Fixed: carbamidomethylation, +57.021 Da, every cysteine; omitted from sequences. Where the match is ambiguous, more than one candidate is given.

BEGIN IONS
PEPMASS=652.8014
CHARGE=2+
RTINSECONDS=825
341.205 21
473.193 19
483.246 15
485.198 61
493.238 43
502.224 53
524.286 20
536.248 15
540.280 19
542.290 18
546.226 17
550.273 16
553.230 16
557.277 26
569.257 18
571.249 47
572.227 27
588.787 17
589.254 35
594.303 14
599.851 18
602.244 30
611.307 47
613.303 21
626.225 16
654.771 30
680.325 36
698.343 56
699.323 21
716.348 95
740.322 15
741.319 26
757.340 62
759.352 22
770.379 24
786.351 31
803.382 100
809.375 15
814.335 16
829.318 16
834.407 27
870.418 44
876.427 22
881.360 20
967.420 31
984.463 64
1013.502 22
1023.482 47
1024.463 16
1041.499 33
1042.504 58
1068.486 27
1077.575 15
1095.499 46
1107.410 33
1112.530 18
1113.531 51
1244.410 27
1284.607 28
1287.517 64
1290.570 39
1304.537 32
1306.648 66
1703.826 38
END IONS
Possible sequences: {"TNSGAASPALNGASS": "99%"}
Modifications: none
Monoisotopic mass: 1303.6004 Da
Bonds covered: 7 of 14
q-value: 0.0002
Protein's organism: Periconia digitata
Ion assignments: 803.382: y9, 716.348: y8, 984.463: b11, 757.340: b9, 485.198: b6-NH3, 698.343: y8-H2O, 502.224: b6, 571.249: b7-H2O, 1023.482: b12-H2O, 1095.499: b13-NH3, 870.418: b10, 589.254: b7, 1041.499: b12, 967.420: b11-NH3, 786.351: y9-NH3, 572.227: b7-NH3, 699.323: y8-NH3, 1112.530: b13, 1024.463: b12-NH3, 740.322: b9-NH3

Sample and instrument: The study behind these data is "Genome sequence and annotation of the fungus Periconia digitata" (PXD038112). In terms of species, the sample is from Periconia digitata. Conditions of this sample: strain: Y3 (CNCM I-4278); material: mycelium. The proteins were cleaved with trypsin. The experiment used timsTOF Pro as its mass spectrometer.